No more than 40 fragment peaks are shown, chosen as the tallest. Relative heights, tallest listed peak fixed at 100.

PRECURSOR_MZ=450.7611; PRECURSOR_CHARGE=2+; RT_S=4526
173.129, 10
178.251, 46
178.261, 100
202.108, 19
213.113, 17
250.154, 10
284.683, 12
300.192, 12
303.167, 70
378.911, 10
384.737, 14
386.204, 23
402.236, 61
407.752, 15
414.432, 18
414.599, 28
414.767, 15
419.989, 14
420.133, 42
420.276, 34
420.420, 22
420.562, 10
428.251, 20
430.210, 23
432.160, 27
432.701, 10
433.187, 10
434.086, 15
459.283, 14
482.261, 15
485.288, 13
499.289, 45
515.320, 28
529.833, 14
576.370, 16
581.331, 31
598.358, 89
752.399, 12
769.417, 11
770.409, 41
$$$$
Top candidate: SLANLVGNL, probability 55%; or ISGQIVNLG, probability 40%
Precursor neutral mass: 899.508 Da
Assigned peaks under the best match:
- 303.167: y3
- 402.236: y4
- 515.320: y5
- 386.204: b4
- 499.289: b5
- 598.358: b6
- 769.417: b8
- 482.261: b5-NH3
- 581.331: b6-NH3
- 752.399: b8-NH3
- 173.129: a2

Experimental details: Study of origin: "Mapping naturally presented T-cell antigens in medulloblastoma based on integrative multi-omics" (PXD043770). Sample species: Homo sapiens. The sample: material: brain tumor tissue; clinical group: medulloblastoma; extract: HLA class I immunoprecipitation (W6/32). The peptides were analyzed without enzymatic digestion. Precursors were fragmented using CID; instrument: Orbitrap Fusion Lumos.